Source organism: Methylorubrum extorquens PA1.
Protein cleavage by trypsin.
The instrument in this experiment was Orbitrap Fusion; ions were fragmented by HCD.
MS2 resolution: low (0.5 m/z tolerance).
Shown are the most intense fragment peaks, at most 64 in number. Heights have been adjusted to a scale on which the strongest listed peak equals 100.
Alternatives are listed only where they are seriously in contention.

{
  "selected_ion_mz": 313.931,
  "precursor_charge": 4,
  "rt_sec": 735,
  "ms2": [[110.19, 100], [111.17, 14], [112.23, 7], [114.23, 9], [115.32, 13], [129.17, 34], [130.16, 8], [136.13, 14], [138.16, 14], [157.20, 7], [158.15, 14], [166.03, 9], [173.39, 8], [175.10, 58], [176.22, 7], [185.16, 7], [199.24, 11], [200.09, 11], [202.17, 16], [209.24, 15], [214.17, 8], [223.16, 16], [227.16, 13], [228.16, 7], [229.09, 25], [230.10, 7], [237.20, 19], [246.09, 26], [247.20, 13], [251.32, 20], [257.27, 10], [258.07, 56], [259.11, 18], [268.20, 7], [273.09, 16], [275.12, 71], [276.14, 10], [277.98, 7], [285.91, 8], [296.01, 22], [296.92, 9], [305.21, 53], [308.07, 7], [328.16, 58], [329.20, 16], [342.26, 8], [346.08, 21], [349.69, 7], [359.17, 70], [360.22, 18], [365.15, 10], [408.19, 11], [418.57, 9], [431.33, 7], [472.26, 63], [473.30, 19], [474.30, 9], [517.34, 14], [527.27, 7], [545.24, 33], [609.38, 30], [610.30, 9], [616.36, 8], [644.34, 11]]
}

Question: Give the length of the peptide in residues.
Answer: It contains 12 residues.

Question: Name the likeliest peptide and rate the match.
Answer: HHAAGAVHLLAR
Estimated confidence: 0.99
Next best: -

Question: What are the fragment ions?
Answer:
275.12 b2
359.17 y3
472.26 y4
175.10 y1
328.16 b3-18
305.21 y5^2
545.24 b6
609.38 y5
246.09 y2
229.09 y2-17
346.08 b3
473.30 y4 13C
360.22 y3 13C
273.09 b6^2
209.24 b4^2
138.16 b2^2
644.34 b7
610.30 y5 13C
342.26 y3-17
527.27 b6-18